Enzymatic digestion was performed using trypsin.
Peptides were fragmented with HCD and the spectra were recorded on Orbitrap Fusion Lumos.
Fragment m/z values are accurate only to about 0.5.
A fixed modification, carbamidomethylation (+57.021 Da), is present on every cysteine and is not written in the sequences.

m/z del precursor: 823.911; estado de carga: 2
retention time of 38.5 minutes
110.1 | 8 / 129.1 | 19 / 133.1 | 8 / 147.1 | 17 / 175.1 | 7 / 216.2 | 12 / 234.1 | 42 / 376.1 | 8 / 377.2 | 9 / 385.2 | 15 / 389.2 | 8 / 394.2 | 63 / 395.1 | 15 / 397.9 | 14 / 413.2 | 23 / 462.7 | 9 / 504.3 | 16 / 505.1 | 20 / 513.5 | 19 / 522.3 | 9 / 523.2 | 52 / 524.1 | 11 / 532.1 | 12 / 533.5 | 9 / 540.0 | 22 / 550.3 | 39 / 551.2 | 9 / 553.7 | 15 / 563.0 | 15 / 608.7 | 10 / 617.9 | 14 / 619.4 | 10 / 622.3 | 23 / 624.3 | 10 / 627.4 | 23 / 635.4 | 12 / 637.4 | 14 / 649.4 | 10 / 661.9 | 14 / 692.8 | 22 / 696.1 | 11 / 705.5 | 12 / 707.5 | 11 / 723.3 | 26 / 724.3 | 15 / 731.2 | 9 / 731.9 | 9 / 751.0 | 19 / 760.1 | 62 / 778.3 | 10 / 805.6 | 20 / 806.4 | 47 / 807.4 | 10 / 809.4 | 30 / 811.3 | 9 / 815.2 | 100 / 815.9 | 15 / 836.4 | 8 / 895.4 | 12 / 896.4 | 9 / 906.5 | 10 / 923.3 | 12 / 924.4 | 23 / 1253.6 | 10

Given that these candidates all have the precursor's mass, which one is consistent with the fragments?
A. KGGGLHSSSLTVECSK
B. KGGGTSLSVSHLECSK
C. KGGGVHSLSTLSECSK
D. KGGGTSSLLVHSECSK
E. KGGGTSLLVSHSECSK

Choose A, KGGGLHSSSLTVECSK. Tally of matched b and y ions: 23 for A, 12 for B, 15 for C, 11 for D and 12 for E.

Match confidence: firm, 99%
Peaks accounted for: y1 147.1, y2 234.1, y3 394.2, y4 523.2, y5 622.3, y6 723.3, y7 836.4, y8 923.3, y11^2 617.9, y15^2 760.1, b5 413.2, b6 550.3, b7 637.4, b9 811.3, b10 924.4, b11^2 513.5, b13 1253.6, b13^2 627.4, y1-H2O 129.1, y2-H2O 216.2, y3-H2O 376.1, b7-H2O 619.4, b10-H2O 906.5, a5 385.2, a6 522.3, b10^2 or y8^2 462.7, b14^2 or b8-NH3 707.5, b15^2 or y15-H2O^2 751.0, p-H2O^2 815.2, immonium H 110.1, y3 13C 395.1, y4 13C 524.1, b6 13C 551.2